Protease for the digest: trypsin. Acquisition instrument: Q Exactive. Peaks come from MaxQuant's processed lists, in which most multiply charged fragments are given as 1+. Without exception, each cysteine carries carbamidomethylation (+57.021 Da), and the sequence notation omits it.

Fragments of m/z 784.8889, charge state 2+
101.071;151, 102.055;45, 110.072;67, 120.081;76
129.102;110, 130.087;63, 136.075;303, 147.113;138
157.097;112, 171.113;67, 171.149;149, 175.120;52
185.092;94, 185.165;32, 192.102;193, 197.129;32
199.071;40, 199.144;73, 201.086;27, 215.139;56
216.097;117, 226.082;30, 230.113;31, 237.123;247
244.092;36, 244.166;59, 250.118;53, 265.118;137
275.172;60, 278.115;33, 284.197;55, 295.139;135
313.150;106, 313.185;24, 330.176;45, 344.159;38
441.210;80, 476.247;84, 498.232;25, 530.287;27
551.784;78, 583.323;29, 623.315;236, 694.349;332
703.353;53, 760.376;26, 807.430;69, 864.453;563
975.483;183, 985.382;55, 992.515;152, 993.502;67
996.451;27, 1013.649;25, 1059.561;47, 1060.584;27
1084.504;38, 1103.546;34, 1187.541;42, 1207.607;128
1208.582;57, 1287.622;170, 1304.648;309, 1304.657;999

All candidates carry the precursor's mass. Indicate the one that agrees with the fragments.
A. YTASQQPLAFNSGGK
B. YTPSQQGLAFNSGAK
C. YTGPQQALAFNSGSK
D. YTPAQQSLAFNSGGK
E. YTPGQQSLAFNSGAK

B - YTPSQQGLAFNSGAK. The b and y ions that match come to 4 for A, 12 for B, 4 for C, 5 for D and 10 for E.

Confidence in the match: 99%
Ions assigned:
y1 147.113
y3 275.172
y5 476.247
y6 623.315
y7 694.349
y8 807.430
y9 864.453
y10 992.515
y12 1207.607
y13 1304.657
y14^2 703.353
b2 265.118
y1-H2O 129.102
y1-NH3 130.087
y10-NH3 975.483
y11-NH3 1103.546
y11-H2O^2 551.784
y13-NH3 1287.622
b3-H2O 344.159
a2 237.123
int. PS-CO 157.097
int. GL 171.113
int. PS 185.092
int. SQ 216.097
int. PSQ-H2O 295.139
int. PSQ 313.150
int. PSQQ 441.210
int. PSQQG 498.232
Q immonium 101.071
F immonium 120.081
Y immonium 136.075